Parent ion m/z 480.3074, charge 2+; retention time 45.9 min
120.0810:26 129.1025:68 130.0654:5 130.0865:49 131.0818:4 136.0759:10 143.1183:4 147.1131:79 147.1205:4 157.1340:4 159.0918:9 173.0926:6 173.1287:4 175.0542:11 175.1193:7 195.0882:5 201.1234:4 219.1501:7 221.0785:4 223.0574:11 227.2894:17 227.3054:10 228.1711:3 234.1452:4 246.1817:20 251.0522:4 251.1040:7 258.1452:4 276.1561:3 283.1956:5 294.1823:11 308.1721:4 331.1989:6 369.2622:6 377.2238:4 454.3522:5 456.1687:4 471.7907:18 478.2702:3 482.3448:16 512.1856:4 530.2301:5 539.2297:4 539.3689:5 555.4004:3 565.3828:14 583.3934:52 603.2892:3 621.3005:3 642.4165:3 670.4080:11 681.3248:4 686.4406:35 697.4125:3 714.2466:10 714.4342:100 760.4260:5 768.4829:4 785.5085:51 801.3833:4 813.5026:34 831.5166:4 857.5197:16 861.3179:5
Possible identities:
- RIVITMVK	very high, 98%
PTMs: none | Molecular formula: C43H82N12O10S | Theoretical neutral mass: 958.5998 Da | Precursor mass error: +0.5 ppm | Matched intensity: 66% | Backbone bonds with an ion: 5 of 7 | Observed mass: 958.600 Da | Stretches of unproven order: R1-V3
Matched peaks:
129.10	y1-H2O
130.09	y1-NH3
147.11	y1
228.17	y2-H2O
246.18	y2
283.20	b5-H2O++
369.26	b3
377.22	y3
454.35	a4
471.79	parent-NH3++
478.27	y4
482.34	b4
555.40	a5
565.38	b5-H2O
583.39	b5
686.44	a6
697.41	b6-NH3
714.43	b6
785.51	a7
813.50	b7

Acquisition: The biological material was derived from Arabidopsis thaliana. The sample: strain: Col-0; material: seedlings, 7-day-old; extract: streptavidin pull-down of biotinylated proteins, on-bead trypsin digest. The digest was prepared with trypsin. Run on Orbitrap Exploris 480, fragmented with HCD.